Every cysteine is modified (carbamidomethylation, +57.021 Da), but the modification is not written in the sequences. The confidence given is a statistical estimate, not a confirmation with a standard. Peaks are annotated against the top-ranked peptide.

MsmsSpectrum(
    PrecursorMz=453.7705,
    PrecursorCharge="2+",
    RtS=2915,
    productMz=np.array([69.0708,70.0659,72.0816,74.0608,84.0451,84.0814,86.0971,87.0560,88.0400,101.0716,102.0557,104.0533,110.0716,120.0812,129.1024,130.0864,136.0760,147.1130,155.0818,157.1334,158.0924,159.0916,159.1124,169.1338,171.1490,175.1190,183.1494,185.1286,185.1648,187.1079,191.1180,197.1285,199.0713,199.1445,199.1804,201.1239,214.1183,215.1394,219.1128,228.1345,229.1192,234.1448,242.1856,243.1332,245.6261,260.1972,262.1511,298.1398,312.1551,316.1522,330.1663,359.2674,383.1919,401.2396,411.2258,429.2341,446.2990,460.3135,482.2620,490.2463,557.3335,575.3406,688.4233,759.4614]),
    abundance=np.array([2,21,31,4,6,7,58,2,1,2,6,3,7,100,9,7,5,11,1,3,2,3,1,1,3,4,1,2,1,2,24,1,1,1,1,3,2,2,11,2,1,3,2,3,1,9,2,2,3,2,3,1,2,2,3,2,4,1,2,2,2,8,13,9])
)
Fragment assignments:
- y1, 147.1130
- y2, 260.1972
- y3, 359.2674
- y4, 446.2990
- y5, 575.3406
- y6, 688.4233
- y7, 759.4614
- b2, 219.1128
- y1-18, 129.1024
- y1-17, 130.0864
- y2-18, 242.1856
- y4-17^2, 215.1394
- y5-18, 557.3335
- a2, 191.1180
- int(AI-28), 157.1334
- int(SV-28), 159.1124
- int(AI), 185.1286
- int(SV), 187.1079
- int(IE), 243.1332
- int(ESV-18), 298.1398
- int(IES-18), 312.1551
- int(ESV), 316.1522
- int(IES), 330.1663
- int(IESV), 429.2341
- V immonium, 72.0816
- E-18 immonium, 84.0451
- K-17 immonium, 84.0814
- L/I immonium, 86.0971
- E immonium, 102.0557
- F immonium, 120.0812
What it could be:
1. FAIESVLK, probability 99%
Elemental formula: C43H71N9O12; Calculated monoisotopic mass: 905.5222 Da; Bonds covered: 7 of 7; Order taken from the database: none

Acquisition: The protease here was trypsin. Which fragmentation method? HCD.